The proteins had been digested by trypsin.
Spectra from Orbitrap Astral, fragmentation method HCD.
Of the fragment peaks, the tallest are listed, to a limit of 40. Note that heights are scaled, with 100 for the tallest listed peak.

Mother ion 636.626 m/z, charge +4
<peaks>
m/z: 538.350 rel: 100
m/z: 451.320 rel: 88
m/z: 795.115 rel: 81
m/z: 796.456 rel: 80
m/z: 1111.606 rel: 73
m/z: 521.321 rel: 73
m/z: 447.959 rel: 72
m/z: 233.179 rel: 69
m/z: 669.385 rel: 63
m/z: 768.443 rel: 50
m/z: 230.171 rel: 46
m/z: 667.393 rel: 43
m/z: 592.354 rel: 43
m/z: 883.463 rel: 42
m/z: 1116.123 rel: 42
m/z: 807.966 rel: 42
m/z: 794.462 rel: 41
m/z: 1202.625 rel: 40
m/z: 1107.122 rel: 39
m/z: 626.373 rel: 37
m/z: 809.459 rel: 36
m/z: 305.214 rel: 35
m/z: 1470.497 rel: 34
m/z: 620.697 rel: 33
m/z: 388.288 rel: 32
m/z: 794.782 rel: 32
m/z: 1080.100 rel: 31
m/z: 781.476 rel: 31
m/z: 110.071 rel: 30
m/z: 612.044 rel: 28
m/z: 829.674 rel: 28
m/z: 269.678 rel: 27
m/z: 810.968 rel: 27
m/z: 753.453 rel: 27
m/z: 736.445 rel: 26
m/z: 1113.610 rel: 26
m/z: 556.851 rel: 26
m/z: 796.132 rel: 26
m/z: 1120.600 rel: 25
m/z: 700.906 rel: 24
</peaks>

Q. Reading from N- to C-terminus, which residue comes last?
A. Residue: lysine (K).

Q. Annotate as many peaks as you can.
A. y1 at 451.32 | y2 at 538.35 | y2^2+ at 269.68 | y3 at 667.39 | y4 at 768.44 | y5 at 883.46 | y8 at 1202.63 | b4^3+ at 447.96 | b6^2+ at 781.48 | b6^3+ at 521.32 | b9^3+ at 626.37 | b10^3+ at 669.39 | intact tag at 305.21

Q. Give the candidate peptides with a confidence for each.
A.
1) [TMTpro]-K[TMTpro]K[TMTpro]GDGYVDTESK[TMTpro] 99%

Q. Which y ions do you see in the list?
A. y1, y2, y3, y4, y5 and y8.

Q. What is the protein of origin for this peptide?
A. Selenoprotein W (SELENOW, P63302), residues 61 to 72.

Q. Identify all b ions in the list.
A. b4, b6, b9 and b10.